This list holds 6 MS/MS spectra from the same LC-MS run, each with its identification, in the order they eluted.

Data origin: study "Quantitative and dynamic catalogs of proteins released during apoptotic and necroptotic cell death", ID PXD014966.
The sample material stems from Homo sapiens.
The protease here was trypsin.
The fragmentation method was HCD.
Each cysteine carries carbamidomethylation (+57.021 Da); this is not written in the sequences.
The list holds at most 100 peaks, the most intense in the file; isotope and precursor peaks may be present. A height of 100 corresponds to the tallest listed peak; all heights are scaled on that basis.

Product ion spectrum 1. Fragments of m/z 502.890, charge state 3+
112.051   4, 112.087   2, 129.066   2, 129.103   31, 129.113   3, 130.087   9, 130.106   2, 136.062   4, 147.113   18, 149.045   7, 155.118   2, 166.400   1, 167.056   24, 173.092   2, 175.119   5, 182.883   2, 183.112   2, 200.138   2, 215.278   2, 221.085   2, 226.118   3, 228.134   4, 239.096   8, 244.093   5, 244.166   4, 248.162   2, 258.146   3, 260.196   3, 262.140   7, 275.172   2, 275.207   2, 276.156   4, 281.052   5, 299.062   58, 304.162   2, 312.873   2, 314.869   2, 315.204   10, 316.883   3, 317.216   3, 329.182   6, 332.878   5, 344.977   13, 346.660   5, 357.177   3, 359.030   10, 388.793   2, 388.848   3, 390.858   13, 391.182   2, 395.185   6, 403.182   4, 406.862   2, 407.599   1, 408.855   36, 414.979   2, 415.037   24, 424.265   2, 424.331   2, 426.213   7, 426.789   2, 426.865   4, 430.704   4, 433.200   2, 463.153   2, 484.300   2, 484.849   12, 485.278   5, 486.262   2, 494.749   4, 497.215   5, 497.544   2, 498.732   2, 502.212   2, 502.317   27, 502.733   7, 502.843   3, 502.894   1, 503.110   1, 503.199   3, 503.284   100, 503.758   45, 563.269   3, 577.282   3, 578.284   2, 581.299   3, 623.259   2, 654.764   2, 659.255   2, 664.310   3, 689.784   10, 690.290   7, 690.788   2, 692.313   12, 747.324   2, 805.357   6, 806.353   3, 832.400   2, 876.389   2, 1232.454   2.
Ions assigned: 147.113 y1, 262.140 y2, 391.182 y3, 689.784 y11++, 200.138 b2, 329.182 b3, 623.259 b10++, 129.103 y1-H2O, 130.087 y1-NH3, 502.212 y4-H2O, 183.112 b2-NH3, 497.215 precursor-NH3+++, 502.894 precursor+++, 112.087 immonium R-NH3, 129.113 immonium R, 130.106 y1-H2O isotope, 497.544 precursor-NH3+++ isotope, 690.290 y11++ isotope, 690.788 y11++ 2nd isotope
Suggested sequence: KAEEERDEEEDK
How sure: fairly confident, 90%
PTMs: none; Bond coverage: 6 of 11; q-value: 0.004; Precursor neutral mass: 1505.648 Da

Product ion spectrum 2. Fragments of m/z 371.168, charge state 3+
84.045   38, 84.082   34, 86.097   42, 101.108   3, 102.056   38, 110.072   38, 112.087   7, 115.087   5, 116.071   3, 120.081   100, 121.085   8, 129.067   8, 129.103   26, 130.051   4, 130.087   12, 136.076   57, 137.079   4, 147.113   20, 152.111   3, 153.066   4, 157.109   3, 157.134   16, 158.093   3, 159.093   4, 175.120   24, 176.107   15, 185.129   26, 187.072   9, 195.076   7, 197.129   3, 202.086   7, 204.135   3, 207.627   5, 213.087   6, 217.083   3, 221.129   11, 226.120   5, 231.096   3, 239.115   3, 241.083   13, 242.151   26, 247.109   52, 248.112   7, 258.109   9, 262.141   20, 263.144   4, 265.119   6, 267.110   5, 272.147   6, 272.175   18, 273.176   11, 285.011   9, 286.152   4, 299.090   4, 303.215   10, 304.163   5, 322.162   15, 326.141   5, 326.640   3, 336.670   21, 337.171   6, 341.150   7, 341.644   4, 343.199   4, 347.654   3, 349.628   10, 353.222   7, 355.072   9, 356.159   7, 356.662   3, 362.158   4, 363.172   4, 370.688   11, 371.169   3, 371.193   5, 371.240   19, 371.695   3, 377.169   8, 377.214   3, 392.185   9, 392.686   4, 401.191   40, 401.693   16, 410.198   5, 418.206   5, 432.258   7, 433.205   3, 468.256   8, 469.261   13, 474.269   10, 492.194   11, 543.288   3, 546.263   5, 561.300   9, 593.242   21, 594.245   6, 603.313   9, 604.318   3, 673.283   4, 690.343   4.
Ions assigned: 147.113 y1, 303.215 y2, 152.111 y2++, 432.258 y3, 561.300 y4, 690.343 y5, 410.198 y6++, 129.103 y1-H2O, 130.087 y1-NH3, 207.627 y3-H2O++, 543.288 y4-H2O, 272.147 y4-H2O++, 336.670 y5-H2O++, 401.191 y6-H2O++, 102.056 a1, 265.119 a2, 371.169 precursor+++, 84.045 immonium E-H2O, 84.082 immonium K-NH3, 101.108 immonium K, 112.087 immonium R-NH3, 136.076 immonium Y, 137.079 immonium Y isotope, 337.171 y5-H2O++ isotope, 401.693 y6-H2O++ isotope
Suggested sequence: EYEEEERK
How sure: confident, 99%
PTMs: none; Bond coverage: 6 of 7; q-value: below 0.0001; Precursor neutral mass: 1110.482 Da

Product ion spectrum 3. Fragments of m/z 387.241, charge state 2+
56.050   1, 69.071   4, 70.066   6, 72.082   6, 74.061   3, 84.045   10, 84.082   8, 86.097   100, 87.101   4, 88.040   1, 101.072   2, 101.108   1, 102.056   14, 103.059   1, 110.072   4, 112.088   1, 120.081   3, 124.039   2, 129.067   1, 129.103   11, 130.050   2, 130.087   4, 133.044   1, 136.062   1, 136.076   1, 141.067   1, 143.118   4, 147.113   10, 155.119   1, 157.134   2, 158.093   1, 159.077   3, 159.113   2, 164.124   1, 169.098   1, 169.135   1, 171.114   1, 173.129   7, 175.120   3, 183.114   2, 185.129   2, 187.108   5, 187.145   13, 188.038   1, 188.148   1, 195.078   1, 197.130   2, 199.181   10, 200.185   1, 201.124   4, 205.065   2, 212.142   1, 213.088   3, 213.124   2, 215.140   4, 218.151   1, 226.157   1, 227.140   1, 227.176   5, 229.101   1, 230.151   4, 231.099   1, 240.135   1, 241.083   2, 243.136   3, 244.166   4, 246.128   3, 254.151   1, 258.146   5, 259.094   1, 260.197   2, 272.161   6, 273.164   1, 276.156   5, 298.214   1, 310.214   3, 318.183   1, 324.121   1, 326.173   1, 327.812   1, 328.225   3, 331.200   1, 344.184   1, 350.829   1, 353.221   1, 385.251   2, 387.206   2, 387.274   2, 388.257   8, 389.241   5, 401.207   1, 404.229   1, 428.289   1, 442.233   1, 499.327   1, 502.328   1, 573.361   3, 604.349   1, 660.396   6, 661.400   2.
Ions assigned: 147.113 y1, 276.156 y2, 389.241 y3, 502.328 y4, 573.361 y5, 660.396 y6, 201.124 b2, 272.161 b3, 129.103 y1-H2O, 130.087 y1-NH3, 258.146 y2-H2O, 183.114 b2-H2O, 254.151 b3-H2O, 173.129 a2, 244.166 a3, 141.067 internal SA-H2O, 157.134 internal AI-CO, 159.077 internal SA, 185.129 internal AI, 199.181 internal II-CO, 215.140 internal IE-CO, 227.176 internal II, 243.136 internal IE, 298.214 internal AII, 84.045 immonium E-H2O, 84.082 immonium K-NH3, 86.097 immonium L/I, 101.108 immonium K, 102.056 immonium E, 87.101 immonium L/I isotope, 103.059 immonium E isotope, 200.185 internal II-CO isotope, 273.164 b3 isotope, 661.400 y6 isotope
Suggested sequence: ISAIIEK
How sure: confident, 98%
PTMs: none; Bond coverage: 6 of 6; Precursor neutral mass: 772.467 Da

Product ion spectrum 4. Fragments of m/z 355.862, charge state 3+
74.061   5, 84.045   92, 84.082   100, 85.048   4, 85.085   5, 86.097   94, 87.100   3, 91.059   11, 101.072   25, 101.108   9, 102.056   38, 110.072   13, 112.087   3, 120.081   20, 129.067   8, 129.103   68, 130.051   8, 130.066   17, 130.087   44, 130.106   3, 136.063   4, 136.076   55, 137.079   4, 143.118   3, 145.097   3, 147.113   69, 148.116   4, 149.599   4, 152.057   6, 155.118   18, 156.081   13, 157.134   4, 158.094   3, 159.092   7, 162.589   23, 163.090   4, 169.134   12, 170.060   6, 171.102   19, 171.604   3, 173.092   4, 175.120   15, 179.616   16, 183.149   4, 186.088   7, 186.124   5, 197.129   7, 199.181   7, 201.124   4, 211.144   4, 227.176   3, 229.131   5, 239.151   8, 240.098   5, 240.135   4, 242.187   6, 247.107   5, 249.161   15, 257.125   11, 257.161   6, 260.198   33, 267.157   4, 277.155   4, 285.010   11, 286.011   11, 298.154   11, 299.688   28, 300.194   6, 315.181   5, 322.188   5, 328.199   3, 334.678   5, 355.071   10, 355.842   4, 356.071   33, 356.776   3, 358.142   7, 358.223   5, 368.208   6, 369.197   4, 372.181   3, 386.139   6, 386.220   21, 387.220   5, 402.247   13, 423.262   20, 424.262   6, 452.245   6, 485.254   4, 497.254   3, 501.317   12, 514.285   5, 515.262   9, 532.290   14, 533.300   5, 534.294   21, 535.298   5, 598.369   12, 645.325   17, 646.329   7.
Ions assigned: 147.113 y1, 74.061 y1++, 260.198 y2, 423.262 y3, 315.181 b2, 158.094 b2++, 386.220 b3, 515.262 b4, 129.103 y1-H2O, 130.087 y1-NH3, 242.187 y2-H2O, 534.294 y4-NH3, 298.154 b2-NH3, 368.208 b3-H2O, 369.197 b3-NH3, 497.254 b4-H2O, 101.108 a1, 358.223 a3, 84.045 immonium E-H2O, 84.082 immonium K-NH3, 86.097 immonium L/I, 101.072 immonium Q, 102.056 immonium E, 136.076 immonium Y, 159.092 immonium W, 85.048 immonium E-H2O isotope, 85.085 immonium K-NH3 isotope, 87.100 immonium L/I isotope, 137.079 immonium Y isotope, 148.116 y1 isotope, 387.220 b3 isotope, 424.262 y3 isotope, 535.298 y4-NH3 isotope
Suggested sequence: KWAEQYLK
How sure: confident, 99%
PTMs: none; Bond coverage: 6 of 7; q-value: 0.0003; Precursor neutral mass: 1064.564 Da

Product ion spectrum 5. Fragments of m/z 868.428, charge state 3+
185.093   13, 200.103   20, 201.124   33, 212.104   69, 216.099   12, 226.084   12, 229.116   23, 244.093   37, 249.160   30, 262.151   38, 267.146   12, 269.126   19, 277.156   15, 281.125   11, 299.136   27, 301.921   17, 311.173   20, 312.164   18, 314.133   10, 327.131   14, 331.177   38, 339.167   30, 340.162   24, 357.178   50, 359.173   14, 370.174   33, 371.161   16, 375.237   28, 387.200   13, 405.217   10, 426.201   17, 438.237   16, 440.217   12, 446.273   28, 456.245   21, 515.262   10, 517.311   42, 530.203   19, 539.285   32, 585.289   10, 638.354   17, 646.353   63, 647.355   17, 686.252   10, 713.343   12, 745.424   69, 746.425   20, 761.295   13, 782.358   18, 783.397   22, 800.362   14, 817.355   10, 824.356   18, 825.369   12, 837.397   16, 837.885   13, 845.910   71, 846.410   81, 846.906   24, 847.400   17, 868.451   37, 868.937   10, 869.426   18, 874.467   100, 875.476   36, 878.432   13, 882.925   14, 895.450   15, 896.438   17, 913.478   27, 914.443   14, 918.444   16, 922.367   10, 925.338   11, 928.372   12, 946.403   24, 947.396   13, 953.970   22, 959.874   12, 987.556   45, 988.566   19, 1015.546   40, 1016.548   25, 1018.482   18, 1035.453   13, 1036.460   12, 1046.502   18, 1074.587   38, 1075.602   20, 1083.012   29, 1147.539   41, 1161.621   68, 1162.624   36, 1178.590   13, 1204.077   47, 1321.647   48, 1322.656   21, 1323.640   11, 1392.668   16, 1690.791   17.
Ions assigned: 262.151 y2, 375.237 y3, 446.273 y4, 517.311 y5, 646.353 y6, 745.424 y7, 874.467 y8, 987.556 y9, 1074.587 y10, 1161.621 y11, 1321.647 y12, 1392.668 y13, 1690.791 y16, 845.910 y16++, 244.093 b2, 357.178 b3, 456.245 b4, 585.289 b5, 713.343 b6, 837.397 y16-NH3++, 226.084 b2-H2O, 339.167 b3-H2O, 438.237 b4-H2O, 895.450 b8-H2O, 896.438 b8-NH3, 216.099 a2, 185.093 internal PS, 201.124 internal SI, 281.125 internal PSN-H2O, 299.136 internal PSN, 370.174 internal PSNA, 530.203 internal PSNAC, 647.355 y6 isotope, 746.425 y7 isotope, 846.410 y16++ isotope, 846.906 y16++ 2nd isotope, 875.476 y8 isotope, 988.566 y9 isotope, 1162.624 y11 isotope, 1322.656 y12 isotope
Suggested sequence: ENLVEQSIPSNACSSLEVEAAISR
How sure: confident, 99%
PTMs: only the fixed ones; Bond coverage: 18 of 23; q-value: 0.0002; Precursor neutral mass: 2602.262 Da

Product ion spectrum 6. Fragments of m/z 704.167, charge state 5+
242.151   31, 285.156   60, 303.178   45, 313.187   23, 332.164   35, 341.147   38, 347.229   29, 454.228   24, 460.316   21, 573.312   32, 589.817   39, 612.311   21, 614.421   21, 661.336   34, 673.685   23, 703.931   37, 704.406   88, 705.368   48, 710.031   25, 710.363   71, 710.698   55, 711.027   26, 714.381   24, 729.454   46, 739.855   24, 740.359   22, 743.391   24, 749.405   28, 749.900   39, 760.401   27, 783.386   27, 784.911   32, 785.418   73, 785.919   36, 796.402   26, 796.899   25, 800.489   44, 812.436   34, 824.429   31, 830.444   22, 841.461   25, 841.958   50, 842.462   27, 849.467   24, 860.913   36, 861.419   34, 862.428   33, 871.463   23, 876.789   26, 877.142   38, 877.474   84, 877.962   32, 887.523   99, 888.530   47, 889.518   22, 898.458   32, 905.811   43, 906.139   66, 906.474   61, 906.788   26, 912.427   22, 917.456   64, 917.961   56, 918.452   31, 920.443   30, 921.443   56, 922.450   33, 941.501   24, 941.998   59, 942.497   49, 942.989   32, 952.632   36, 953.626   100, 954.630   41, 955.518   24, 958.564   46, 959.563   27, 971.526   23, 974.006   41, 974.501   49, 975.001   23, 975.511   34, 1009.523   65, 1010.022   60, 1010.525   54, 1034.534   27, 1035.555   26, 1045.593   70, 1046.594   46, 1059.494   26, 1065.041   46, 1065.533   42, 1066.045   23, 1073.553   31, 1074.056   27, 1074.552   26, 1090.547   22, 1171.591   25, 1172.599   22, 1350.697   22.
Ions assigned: 1090.547 y9, 739.855 y12++, 796.402 y13++, 860.913 y14++, 917.456 y15++, 974.006 y16++, 1009.523 y17++, 1073.553 y18++, 332.164 b3, 573.312 b5, 830.444 b8, 1065.041 y18-NH3++, 812.436 b8-H2O, 313.187 internal AIQ, 740.359 y12++ isotope, 796.899 y13++ isotope, 861.419 y14++ isotope, 917.961 y15++ isotope, 974.501 y16++ isotope, 975.001 y16++ 2nd isotope, 975.511 y16++ 3rd isotope, 1010.022 y17++ isotope, 1010.525 y17++ 2nd isotope, 1065.533 y18-NH3++ isotope, 1074.056 y18++ isotope, 1074.552 y18++ 2nd isotope
Suggested sequence: M[+15.9949]ALIQLGSVEEAIQALIELHNHDLGENHHLR
How sure: fairly confident, 90%
PTMs: oxidation on M1; Bond coverage: 11 of 30; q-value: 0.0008; Precursor neutral mass: 3515.799 Da